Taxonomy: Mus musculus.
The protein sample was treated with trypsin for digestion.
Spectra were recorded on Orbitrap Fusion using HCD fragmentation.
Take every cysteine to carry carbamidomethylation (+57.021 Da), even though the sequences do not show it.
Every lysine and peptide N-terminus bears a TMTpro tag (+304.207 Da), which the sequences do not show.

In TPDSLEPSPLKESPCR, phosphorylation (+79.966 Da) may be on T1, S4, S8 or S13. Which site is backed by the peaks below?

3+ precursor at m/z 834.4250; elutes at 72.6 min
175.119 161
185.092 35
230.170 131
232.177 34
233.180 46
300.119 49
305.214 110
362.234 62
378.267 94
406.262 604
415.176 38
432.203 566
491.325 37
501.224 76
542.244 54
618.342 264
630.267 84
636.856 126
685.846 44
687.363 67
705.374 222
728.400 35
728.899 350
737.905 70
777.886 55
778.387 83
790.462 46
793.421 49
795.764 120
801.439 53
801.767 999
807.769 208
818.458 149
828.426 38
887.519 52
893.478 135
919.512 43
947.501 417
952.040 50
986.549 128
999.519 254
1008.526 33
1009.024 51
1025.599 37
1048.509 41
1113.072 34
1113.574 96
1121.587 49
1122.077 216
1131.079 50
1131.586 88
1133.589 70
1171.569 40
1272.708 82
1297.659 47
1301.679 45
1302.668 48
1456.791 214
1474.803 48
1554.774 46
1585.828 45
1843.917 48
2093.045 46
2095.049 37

The modification must be on S13, not on S8, to fit b11^2 at 887.519, b12^2 at 952.040 and b8 at 1131.586. Fits S13, not S4: b4 at 705.374, b5 at 818.458 and b6 at 947.501. Ion evidence (b1 at 406.262, b3 at 618.342 and b6 at 947.501) fits S13, not T1. It sits on S13: TPDSLEPSPLKES(ph)PCR.

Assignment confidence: 0.99
Ion assignments:
mz,ion
801.77,prec-H3PO4^3
406.26,b1
432.20,y3
947.50,b6
728.90,y10-H3PO4^2
618.34,b3
999.52,y15-H3PO4^2
705.37,b4
1456.79,y10-H3PO4
175.12,y1
818.46,b5
893.48,y13-H3PO4^2
986.55,b13-H3PO4^2
636.86,y8-H3PO4^2
305.21,tag ion
1113.57,b8-H2O
378.27,a1
1131.59,b8
630.27,y5-H3PO4
778.39,y10^2 isotope
1272.71,y8-H3PO4
501.22,y4-H3PO4
687.36,b4-H2O
777.89,y10^2
542.24,int(PDSLE)
887.52,b11^2
952.04,b12^2
300.12,int(PDS)
793.42,y11-H3PO4^2
790.46,a5
1554.77,y10
1585.83,y11-H3PO4
685.85,y8^2
919.51,a6
1048.51,y15^2
828.43,prec-H2O^3
415.18,y3-NH3
185.09,int(PS)